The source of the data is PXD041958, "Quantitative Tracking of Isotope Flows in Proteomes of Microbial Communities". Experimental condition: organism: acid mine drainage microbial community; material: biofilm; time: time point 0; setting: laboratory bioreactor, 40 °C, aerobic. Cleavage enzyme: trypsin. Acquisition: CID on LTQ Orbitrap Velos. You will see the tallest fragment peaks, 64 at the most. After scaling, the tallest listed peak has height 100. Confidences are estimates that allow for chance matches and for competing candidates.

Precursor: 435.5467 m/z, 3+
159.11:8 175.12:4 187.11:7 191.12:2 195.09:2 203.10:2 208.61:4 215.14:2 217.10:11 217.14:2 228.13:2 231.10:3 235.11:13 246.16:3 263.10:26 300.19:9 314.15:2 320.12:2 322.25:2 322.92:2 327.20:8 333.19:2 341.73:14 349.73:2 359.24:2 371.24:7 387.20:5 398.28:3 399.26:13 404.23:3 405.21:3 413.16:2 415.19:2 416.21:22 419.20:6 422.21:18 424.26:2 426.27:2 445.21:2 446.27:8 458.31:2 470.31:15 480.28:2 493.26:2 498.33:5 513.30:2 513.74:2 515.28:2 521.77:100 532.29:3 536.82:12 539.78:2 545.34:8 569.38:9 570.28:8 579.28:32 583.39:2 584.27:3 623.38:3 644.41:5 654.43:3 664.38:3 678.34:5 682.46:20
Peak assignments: GH internal at 195.09; y4^2+ at 208.61; GIG internal at 228.13; a2 at 235.11; b2 at 263.10; b6^2+ at 314.15; b3 at 320.12; b4-H2O at 415.19; y4 at 416.21; b8^2+ at 445.21; y9^2+ at 493.26; y5 at 515.28; y10^2+ at 521.77; y11-H2O^2+ at 570.28; y11^2+ at 579.28; y6 at 678.34
Possible identities:
* FDGIGHYVPGDK | 99%
Modified residues: none; Formula: C60H85N15O18; Precursor error: -1.1 ppm; Share of listed intensity explained: 47%; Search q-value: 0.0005; Neutral mass: 1303.618 Da; Order not fixed by the main ion series: I4-H6, P9-K12